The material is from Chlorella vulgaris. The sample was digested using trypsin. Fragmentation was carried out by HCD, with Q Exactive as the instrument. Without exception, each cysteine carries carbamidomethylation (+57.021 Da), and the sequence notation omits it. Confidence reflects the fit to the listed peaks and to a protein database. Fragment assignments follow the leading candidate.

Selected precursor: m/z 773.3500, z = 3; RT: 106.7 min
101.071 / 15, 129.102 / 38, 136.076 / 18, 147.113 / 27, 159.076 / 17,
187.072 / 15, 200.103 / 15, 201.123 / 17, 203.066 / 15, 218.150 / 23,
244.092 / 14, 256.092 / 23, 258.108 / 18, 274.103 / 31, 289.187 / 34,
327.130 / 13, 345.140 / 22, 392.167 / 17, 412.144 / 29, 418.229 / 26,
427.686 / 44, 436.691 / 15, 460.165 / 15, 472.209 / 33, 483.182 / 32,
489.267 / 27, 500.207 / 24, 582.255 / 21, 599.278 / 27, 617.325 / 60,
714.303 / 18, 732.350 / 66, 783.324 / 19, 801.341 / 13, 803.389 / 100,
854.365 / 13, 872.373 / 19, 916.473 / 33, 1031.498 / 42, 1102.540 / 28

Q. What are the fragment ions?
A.
y1 +K 147.113
y2 +A 218.150
y3 +A 289.187
y4 +E 418.229
y5 +A 489.267
y7 +GA 617.325
y8 +D 732.350
y9 +A 803.389
y10 +L 916.473
y11 +D 1031.498
y12 +A 1102.540
b2 +QA 200.103
b5 +NDA 500.207
b6 +V 599.278
b7 +D 714.303
b8 +S 801.341
b9 +A 872.373
y1-H2O 129.102
y2-NH3 201.123
b4-NH3 412.144
b5-NH3 483.182
b6-NH3 582.255
b8-H2O 783.324
b9-H2O 854.365
a1 101.071
internal SA 159.076
internal DA 187.072
internal DS 203.066
internal ADG 244.092
internal DSA-H2O 256.092
internal DAA 258.108
internal DSA 274.103
internal DSAA 345.140

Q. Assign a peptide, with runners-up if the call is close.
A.
#1 QANDAVDSAASDAADLADGAAEAAK: confident

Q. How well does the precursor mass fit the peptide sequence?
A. Calculation gives m/z 773.3508, hence an error of -1.0 ppm.

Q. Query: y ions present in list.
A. y1, y2, y3, y4, y5, y7, y8, y9, y10, y11 and y12.